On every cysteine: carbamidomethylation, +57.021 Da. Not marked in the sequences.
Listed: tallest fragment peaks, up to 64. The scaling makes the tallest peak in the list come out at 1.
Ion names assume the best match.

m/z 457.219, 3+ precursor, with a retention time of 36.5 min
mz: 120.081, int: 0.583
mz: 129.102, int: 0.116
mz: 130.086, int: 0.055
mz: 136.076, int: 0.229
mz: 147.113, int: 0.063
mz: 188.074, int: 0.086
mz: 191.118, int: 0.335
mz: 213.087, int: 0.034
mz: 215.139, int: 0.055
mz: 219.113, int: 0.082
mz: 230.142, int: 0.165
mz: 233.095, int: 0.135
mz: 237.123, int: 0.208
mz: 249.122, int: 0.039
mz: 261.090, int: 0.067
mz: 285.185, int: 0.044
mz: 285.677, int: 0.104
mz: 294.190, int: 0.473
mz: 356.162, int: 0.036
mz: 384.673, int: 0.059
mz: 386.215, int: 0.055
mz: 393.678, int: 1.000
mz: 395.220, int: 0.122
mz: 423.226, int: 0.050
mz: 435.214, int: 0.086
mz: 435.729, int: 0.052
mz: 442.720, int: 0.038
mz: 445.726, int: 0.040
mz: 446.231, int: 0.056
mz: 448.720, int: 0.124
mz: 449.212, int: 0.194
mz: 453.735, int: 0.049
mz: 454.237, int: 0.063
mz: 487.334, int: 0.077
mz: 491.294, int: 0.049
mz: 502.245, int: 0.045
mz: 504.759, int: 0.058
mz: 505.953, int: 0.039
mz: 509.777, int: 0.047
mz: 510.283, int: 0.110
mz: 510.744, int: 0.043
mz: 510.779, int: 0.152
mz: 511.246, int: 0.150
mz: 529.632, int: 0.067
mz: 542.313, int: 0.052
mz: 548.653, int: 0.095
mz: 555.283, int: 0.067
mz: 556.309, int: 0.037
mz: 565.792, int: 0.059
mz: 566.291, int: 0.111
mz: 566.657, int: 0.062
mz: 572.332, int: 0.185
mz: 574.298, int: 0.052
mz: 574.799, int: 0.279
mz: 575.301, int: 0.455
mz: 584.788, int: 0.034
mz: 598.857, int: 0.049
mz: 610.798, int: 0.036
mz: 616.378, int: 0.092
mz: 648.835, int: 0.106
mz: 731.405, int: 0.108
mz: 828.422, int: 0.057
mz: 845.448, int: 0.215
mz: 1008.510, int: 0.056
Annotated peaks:
y1	147.113
y4	487.334
y5	616.378
y6	731.405
y7	845.448
y7^2	423.226
y8	1008.510
y8^2	504.759
y9^2	555.283
b2	261.090
y1-H2O	129.102
y1-NH3	130.086
y7-NH3	828.422
y10-H2O^2	610.798
a2	233.095
imm. Y	136.076
Putative peptide: METYNDEARLK
Probability correct: 0.99
Modifications: none
Chemical formula: C57H92N16O21S
Calculated monoisotopic mass: 1368.6344 Da
Cleavages seen: 7 of 10
Species: Trichoplusia ni
Measured neutral mass: 1368.635 Da
Order taken from the database: M1-E2, A8-L10

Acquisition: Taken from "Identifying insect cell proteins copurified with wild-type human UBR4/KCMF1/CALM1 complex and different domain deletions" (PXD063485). The analysed material came from Trichoplusia ni. Cleavage enzyme: trypsin. Which instrument and fragmentation? Orbitrap Exploris 480 and HCD.